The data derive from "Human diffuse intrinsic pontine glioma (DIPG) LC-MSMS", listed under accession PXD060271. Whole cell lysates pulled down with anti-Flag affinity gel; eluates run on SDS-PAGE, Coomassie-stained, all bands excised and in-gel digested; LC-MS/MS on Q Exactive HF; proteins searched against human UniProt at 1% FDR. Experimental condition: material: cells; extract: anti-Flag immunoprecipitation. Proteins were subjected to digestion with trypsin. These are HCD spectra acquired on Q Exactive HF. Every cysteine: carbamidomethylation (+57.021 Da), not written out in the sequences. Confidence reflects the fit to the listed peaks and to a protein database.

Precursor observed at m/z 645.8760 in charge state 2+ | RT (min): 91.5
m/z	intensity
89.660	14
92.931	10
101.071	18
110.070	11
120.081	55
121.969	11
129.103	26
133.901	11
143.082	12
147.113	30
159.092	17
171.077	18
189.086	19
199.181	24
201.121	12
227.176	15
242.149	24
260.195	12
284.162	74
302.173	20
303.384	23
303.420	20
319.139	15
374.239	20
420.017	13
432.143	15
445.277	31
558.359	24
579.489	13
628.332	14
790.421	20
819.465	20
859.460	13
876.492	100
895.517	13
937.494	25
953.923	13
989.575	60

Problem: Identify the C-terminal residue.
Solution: Lysine, symbol K.

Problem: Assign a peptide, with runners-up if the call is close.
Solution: STIIGNFIANLK
Confidence: 99%

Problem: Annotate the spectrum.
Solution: y1 = 147.113, y2 = 260.195, y3 = 374.239, y4 = 445.277, y5 = 558.359, y7 = 819.465, y8 = 876.492, y9 = 989.575, b2 = 189.086, b3 = 302.173, y1-H2O = 129.103, y8-NH3 = 859.460, b2-H2O = 171.077, b3-H2O = 284.162, int II-CO = 199.181, int II = 227.176, int GNF = 319.139, Imm-F = 120.081

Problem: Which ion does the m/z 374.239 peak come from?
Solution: The ion observed at m/z 374.239 is y3. It represents the last 3 residues (NLK), charge 1+.